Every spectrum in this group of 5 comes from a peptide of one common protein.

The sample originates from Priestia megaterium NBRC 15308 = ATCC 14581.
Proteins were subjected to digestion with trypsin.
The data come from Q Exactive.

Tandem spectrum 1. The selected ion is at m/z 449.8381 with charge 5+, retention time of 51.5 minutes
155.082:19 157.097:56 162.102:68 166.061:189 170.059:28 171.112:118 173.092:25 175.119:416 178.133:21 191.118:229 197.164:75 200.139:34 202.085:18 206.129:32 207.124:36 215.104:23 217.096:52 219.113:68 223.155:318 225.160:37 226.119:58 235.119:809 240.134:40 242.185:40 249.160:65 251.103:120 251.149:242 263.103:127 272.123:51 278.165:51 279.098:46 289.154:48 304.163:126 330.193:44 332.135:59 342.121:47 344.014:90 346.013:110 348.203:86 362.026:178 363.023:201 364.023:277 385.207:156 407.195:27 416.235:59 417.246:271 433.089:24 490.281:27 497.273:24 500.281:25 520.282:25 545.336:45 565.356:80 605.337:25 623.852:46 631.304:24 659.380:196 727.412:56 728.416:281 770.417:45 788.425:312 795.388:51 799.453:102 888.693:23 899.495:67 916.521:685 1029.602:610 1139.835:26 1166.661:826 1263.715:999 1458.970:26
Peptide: LGVDYTAFDPHIKENKIER
Chance of being right: 0.99
Interpreted peaks: 155.082 [internal TA-H2O] | 157.097 [internal GV] | 171.112 [b2] | 173.092 [internal TA] | 175.119 [y1] | 191.118 [internal AF-CO] | 207.124 [internal PH-CO] | 215.104 [internal VD] | 219.113 [internal AF] | 223.155 [internal HI-CO] | 235.119 [internal PH] | 242.185 [a3] | 251.103 [internal DY-CO] | 251.149 [internal HI] | 263.103 [internal FD] | 272.123 [internal GVD] | 279.098 [internal DY] | 304.163 [y2] | 330.193 [y5 2+] | 348.203 [internal PHI] | 385.207 [b4] | 417.246 [y3] | 500.281 [internal KENK] | 545.336 [y4] | 605.337 [internal PHIKE] | 623.852 [y10-NH3 2+] | 631.304 [b6-H2O] | 659.380 [y5] | 770.417 [y6-H2O] | 788.425 [y6] | 899.495 [y7-NH3] | 916.521 [y7] | 1029.602 [y8] | 1166.661 [y9] | 1263.715 [y10]

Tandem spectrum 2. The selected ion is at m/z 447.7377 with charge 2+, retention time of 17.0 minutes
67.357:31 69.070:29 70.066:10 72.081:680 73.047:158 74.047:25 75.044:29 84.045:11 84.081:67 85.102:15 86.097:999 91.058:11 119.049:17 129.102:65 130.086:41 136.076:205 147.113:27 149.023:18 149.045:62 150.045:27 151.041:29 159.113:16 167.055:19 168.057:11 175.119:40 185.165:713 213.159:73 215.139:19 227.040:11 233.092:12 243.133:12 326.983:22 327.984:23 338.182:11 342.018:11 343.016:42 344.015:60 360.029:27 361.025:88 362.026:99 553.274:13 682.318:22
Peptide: VIENTYR
Chance of being right: 0.90
Interpreted peaks: 72.081 [immonium V] | 84.045 [immonium E-H2O] | 86.097 [immonium L/I] | 136.076 [immonium Y] | 175.119 [y1] | 185.165 [a2] | 213.159 [b2] | 215.139 [internal IE-CO] | 243.133 [internal IE] | 338.182 [y2] | 553.274 [y4] | 682.318 [y5]

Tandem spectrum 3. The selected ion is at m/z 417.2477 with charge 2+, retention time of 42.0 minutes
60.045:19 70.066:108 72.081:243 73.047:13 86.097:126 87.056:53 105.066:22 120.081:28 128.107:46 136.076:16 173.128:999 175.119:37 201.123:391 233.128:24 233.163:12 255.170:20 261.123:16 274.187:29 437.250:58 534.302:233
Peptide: SIVPYVR
Chance of being right: 0.99
Interpreted peaks: 60.045 [a1] | 70.066 [immonium P] | 72.081 [immonium V] | 86.097 [immonium L/I] | 136.076 [immonium Y] | 173.128 [a2] | 175.119 [y1] | 201.123 [b2] | 233.128 [internal PY-CO] | 261.123 [internal PY] | 274.187 [y2] | 437.250 [y3] | 534.302 [y4]

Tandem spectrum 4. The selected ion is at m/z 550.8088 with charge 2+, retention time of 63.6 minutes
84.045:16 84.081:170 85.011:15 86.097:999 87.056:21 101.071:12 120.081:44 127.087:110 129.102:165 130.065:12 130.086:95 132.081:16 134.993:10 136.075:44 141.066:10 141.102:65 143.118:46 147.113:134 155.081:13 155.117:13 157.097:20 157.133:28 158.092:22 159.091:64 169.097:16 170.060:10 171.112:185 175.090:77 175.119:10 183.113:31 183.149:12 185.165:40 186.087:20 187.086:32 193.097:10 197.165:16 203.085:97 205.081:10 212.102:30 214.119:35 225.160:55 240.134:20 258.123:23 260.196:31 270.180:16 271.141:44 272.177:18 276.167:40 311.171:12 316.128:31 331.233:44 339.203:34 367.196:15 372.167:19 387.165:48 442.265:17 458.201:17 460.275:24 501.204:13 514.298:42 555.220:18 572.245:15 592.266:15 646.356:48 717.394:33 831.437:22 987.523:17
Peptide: IGVNAWEAIK
Chance of being right: 0.99
Interpreted peaks: 84.045 [immonium E-H2O] | 84.081 [immonium K-NH3] | 86.097 [immonium L/I] | 87.056 [immonium N] | 129.102 [y1-H2O] | 130.086 [y1-NH3] | 143.118 [a2] | 147.113 [y1] | 157.097 [internal GV] | 158.092 [internal NA-CO] | 159.091 [immonium W] | 171.112 [b2] | 186.087 [internal NA] | 214.119 [internal VN] | 258.123 [internal AW] | 260.196 [y2] | 270.180 [b3] | 271.141 [internal GVN] | 316.128 [internal WE] | 331.233 [y3] | 367.196 [b4-NH3] | 372.167 [internal NAW] | 387.165 [internal AWE] | 442.265 [y4-H2O] | 458.201 [internal AWEA] | 460.275 [y4] | 501.204 [internal NAWE] | 646.356 [y5] | 717.394 [y6] | 831.437 [y7] | 987.523 [y9]

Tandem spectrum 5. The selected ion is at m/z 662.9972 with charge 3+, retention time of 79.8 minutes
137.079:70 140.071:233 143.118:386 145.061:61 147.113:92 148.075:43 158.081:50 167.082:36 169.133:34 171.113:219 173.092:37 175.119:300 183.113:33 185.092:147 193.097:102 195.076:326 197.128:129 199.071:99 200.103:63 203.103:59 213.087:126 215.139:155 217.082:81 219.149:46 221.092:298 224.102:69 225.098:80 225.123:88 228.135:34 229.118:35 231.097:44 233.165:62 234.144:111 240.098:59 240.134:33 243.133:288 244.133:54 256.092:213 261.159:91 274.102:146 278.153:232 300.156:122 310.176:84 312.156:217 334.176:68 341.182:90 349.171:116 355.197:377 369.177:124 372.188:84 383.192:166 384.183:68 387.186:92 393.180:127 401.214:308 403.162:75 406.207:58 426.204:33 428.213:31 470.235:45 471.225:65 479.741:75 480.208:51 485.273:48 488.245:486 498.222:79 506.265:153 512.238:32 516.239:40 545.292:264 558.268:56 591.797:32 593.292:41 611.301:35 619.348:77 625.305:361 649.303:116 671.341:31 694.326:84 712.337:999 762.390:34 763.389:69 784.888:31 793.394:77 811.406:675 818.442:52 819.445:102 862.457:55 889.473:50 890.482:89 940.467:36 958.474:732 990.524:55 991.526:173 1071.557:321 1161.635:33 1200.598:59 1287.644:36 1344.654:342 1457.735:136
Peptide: ETGLELGSELFVSHSPER
Chance of being right: 0.99
Interpreted peaks: 143.118 [internal GL-CO] | 145.061 [internal GS] | 167.082 [internal SP-H2O] | 171.113 [internal GL] | 175.119 [y1] | 185.092 [internal SP] | 199.071 [internal SE-H2O] | 203.103 [a2] | 213.087 [b2-H2O] | 215.139 [internal LE-CO] | 217.082 [internal SE] | 225.098 [internal SH] | 225.123 [internal LE-H2O] | 231.097 [b2] | 233.165 [internal LF-CO] | 243.133 [internal LE] | 256.092 [internal GSE-H2O] | 261.159 [internal LF] | 274.102 [internal GSE] | 300.156 [internal GLE] | 334.176 [internal FVS] | 383.192 [b4-H2O] | 384.183 [y3-NH3] | 387.186 [internal ELGS] | 401.214 [y3] | 406.207 [y7 2+] | 470.235 [y4-H2O] | 479.741 [y8 2+] | 488.245 [y4] | 512.238 [b5-H2O] | 591.797 [y10-H2O 2+] | 625.305 [y5] | 694.326 [y6-H2O] | 712.337 [y6] | 784.888 [b15-H2O 2+] | 793.394 [y7-H2O] | 811.406 [y7] | 940.467 [y8-H2O] | 958.474 [y8] | 1071.557 [y9] | 1200.598 [y10] | 1344.654 [y12] | 1457.735 [y13]

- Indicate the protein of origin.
  UDP-N-acetyl-D-mannosamine dehydrogenase (wecC, A0A0B6ASU1).

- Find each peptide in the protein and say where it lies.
  SIVPYVR (103-109), ETGLELGSELFVSHSPER (135-152), VIENTYR (205-211), IGVNAWEAIK (228-237), LGVDYTAFDPHIKENKIER (338-356).

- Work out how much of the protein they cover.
  14% of the sequence (61 out of 427 residues).